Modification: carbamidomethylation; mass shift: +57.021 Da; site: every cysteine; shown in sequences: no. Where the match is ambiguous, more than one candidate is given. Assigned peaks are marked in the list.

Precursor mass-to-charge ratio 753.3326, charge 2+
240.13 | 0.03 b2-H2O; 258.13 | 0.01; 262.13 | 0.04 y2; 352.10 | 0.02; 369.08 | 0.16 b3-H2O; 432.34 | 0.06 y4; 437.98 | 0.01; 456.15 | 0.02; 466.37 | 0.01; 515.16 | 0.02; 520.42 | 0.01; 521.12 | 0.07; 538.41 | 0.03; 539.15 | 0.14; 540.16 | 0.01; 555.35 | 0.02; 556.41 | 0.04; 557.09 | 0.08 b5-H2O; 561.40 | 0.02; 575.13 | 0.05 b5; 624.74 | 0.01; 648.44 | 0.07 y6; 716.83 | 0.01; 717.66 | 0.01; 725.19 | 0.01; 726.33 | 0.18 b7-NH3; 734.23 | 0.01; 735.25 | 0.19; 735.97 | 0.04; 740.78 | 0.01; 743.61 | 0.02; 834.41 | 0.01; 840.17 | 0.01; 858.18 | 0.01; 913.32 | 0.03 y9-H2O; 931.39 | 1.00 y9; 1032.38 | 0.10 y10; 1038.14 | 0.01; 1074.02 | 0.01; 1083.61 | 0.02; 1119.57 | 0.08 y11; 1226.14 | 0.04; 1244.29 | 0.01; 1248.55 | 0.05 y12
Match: EQESTPADSEGLSR (confidence 99%)
Modified residues: none; Calculated monoisotopic mass: 1504.6641 Da; Precursor error: -9.0 ppm; Share of listed intensity explained: 69%; Bond coverage: 7 of 13; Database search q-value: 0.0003; Protein's organism: Oryza sativa; Measured neutral mass: 1504.651 Da; Stretches of unproven order: E1-Q2, P6-D8, S9-E10, G11-L12, S13-R14

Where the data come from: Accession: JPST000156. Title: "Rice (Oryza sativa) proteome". Biological source: Oryza sativa. Recorded for this sample: material: undifferentiated cultured cells; extract: tryptic digest; fraction: IEF fraction 1. For digestion, trypsin was used. Recorded on LTQ Orbitrap. Fragment m/z values are accurate only to about 0.5.